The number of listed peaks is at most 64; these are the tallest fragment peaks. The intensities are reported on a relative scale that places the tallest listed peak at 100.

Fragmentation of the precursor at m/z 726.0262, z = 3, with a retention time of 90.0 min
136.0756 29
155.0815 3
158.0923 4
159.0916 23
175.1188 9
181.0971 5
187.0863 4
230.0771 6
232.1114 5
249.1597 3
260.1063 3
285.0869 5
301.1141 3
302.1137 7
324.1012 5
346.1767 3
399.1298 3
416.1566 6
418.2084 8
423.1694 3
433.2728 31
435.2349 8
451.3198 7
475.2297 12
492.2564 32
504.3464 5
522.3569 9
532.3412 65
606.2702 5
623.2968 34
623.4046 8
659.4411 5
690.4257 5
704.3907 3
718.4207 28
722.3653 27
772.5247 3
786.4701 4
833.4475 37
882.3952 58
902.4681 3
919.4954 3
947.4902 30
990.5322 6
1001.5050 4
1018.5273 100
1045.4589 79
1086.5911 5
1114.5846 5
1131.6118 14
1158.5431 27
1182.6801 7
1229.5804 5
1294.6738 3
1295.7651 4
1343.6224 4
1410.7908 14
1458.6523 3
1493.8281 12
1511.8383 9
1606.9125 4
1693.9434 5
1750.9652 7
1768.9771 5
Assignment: [+304.2071]-QVWDNALYC[+57.0215]VMGPYR
How sure: almost certain
Monoisotopic mass: 2175.0566 Da | Intensity explained: 85% | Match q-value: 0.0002 | Source protein: Synaptic vesicle glycoprotein 2B (Sv2b, Q63564) | Observed mass: 2175.057 Da
Marked peaks:
175.1188: y1
435.2349: y3
492.2564: y4
623.2968: y5
722.3653: y6
882.3952: y7
1045.4589: y8
1158.5431: y9
1229.5804: y10
1343.6224: y11
1458.6523: y12
433.2728: b1
532.3412: b2
718.4207: b3
833.4475: b4
947.4902: b5
1018.5273: b6
1131.6118: b7
1294.6738: b8
158.0923: y1-NH3
418.2084: y3-NH3
475.2297: y4-NH3
606.2702: y5-NH3
1001.5050: b6-NH3
1114.5846: b7-NH3
504.3464: a2
690.4257: a3
919.4954: a5
990.5322: a6
155.0815: internal-GP
230.0771: internal-DN
232.1114: internal-C[+57.0215]V-CO
260.1063: internal-C[+57.0215]V
301.1141: internal-DNA
302.1137: internal-WD
324.1012: internal-YC[+57.0215]
416.1566: internal-WDN
423.1694: internal-YC[+57.0215]V
136.0756: Imm-Y
159.0916: Imm-W

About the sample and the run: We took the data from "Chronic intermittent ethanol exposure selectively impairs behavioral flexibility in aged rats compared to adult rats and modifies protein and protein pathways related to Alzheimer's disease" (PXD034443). The sample is from Rattus norvegicus. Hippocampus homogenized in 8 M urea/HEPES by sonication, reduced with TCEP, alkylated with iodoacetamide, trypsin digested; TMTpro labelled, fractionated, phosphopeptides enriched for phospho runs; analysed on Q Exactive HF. Conditions of this sample: material: hippocampus; time: aged (70 weeks old at start); tmt mix: ethanol gavage and water gavage rats; fraction: 12. Digested with trypsin. Source instrument: Q Exactive HF.